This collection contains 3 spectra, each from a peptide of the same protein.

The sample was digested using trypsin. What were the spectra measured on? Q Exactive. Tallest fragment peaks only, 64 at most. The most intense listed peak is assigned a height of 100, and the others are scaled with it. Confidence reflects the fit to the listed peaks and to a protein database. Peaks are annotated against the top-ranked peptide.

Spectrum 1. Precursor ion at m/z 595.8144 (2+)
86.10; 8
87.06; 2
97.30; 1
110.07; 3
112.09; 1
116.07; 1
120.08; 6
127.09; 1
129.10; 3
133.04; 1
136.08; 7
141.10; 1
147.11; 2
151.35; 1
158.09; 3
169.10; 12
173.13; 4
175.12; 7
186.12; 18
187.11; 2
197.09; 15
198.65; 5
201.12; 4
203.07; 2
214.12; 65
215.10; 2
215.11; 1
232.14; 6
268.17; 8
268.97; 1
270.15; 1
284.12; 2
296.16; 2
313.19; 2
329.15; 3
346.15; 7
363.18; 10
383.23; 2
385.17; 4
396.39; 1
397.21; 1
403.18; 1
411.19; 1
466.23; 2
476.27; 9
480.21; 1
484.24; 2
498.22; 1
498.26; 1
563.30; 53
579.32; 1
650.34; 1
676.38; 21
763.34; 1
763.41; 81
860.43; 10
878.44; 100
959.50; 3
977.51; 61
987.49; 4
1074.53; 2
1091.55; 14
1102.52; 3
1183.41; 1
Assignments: 175.12 -> y_1, 232.14 -> y_2, 363.18 -> y_3, 476.27 -> y_4, 563.30 -> y_5, 676.38 -> y_6, 763.41 -> y_7, 878.44 -> y_8, 977.51 -> y_9, 1091.55 -> y_10, 214.12 -> b_2, 313.19 -> b_3, 158.09 -> y_1-NH3, 215.11 -> y_2-NH3, 346.15 -> y_3-NH3, 860.43 -> y_8-H2O, 1074.53 -> y_10-NH3, 197.09 -> b_2-NH3, 296.16 -> b_3-NH3, 411.19 -> b_4-NH3, 498.22 -> b_5-NH3, 186.12 -> a_2, 173.13 -> SI-CO internal, 187.11 -> VD-CO internal, 201.12 -> SI internal, 203.07 -> DS internal, 215.10 -> VD internal, 329.15 -> NVD internal, 403.18 -> DSIS internal, 86.10 -> imm L/I, 87.06 -> imm N, 112.09 -> imm R-NH3
Leading candidate: VNVDSISIMGR [99%]

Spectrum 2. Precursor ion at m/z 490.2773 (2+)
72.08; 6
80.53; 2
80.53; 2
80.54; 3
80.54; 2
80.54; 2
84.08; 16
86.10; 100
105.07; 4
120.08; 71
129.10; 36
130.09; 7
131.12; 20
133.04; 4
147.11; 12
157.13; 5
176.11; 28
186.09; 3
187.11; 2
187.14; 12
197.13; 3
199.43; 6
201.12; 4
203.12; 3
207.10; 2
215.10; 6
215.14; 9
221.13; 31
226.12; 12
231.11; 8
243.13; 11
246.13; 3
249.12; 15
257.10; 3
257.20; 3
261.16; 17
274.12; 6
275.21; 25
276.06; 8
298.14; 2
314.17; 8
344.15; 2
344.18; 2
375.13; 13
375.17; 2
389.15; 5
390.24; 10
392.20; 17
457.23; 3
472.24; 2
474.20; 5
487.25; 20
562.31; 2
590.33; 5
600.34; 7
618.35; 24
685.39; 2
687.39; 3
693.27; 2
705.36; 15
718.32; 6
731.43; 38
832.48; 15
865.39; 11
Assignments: 147.11 -> y_1, 275.21 -> y_2, 390.24 -> y_3, 618.35 -> y_5, 731.43 -> y_6, 832.48 -> y_7, 249.12 -> b_2, 129.10 -> y_1-H2O, 130.09 -> y_1-NH3, 257.20 -> y_2-H2O, 600.34 -> y_5-H2O, 231.11 -> b_2-H2O, 221.13 -> a_2, 187.11 -> VD-CO internal, 187.14 -> TI-CO internal, 197.13 -> TI-H2O internal, 215.10 -> VD internal, 215.14 -> TI internal, 243.13 -> IE internal, 344.15 -> EVD internal, 344.18 -> TIE internal, 457.23 -> IEVD internal, 472.24 -> EVDK internal, 72.08 -> imm V, 84.08 -> imm K-NH3, 86.10 -> imm L/I, 120.08 -> imm F
Leading candidate: FTIEVDKK [99%]
Further peaks fit a co-eluting peptide: LC[Carbamidomethyl]DVVMNK (2+, m/z 489.74): 261.16 -> y_2, 274.12 -> b_2, 389.15 -> b_3, 392.20 -> y_3, 590.33 -> y_5, 705.36 -> y_6, 865.39 -> y_7

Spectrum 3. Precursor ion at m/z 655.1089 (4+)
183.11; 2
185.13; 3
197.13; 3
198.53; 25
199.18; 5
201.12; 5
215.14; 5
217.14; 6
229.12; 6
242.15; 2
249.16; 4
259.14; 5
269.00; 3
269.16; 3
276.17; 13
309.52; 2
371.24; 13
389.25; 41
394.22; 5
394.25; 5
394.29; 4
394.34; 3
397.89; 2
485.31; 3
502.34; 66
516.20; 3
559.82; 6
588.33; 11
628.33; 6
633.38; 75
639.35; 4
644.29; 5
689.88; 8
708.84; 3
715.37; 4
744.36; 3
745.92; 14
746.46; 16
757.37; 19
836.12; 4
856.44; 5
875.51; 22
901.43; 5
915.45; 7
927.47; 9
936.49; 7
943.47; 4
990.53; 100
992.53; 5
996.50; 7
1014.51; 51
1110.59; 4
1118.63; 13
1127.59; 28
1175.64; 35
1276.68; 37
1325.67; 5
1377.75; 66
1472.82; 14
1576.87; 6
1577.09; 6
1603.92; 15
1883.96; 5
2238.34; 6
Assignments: 276.17 -> y_2, 389.25 -> y_3, 502.34 -> y_4, 633.38 -> y_5, 746.46 -> y_6, 875.51 -> y_7, 990.53 -> y_8, 1118.63 -> y_9, 559.82 -> y_9²⁺, 1175.64 -> y_10, 588.33 -> y_10²⁺, 1276.68 -> y_11, 1377.75 -> y_12, 745.92 -> y_13²⁺, 1603.92 -> y_14, 229.12 -> b_2, 516.20 -> b_5, 644.29 -> b_6, 757.37 -> b_7, 856.44 -> b_8, 943.47 -> b_9, 1014.51 -> b_10, 1127.59 -> b_11, 936.49 -> b_18²⁺, 259.14 -> y_2-NH3, 371.24 -> y_3-H2O, 485.31 -> y_4-NH3, 1472.82 -> y_13-H2O, 996.50 -> b_10-H2O, 927.47 -> b_18-H2O²⁺, 201.12 -> a_2, 185.13 -> AI internal, 197.13 -> LT-H2O internal, 215.14 -> LT internal
Leading candidate: LDDGDKLVSAILTTGKDEIMLITR [99%]

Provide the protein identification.
DNA gyrase subunit A (gyrA, A0A0B7GWI4, Treponema phagedenis).

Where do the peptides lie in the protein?
FTIEVDKK (250-257), LDDGDKLVSAILTTGKDEIMLITR (647-670), VNVDSISIMGR (778-788).

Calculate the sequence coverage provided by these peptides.
Coverage by residue: 43 of 838 (5%).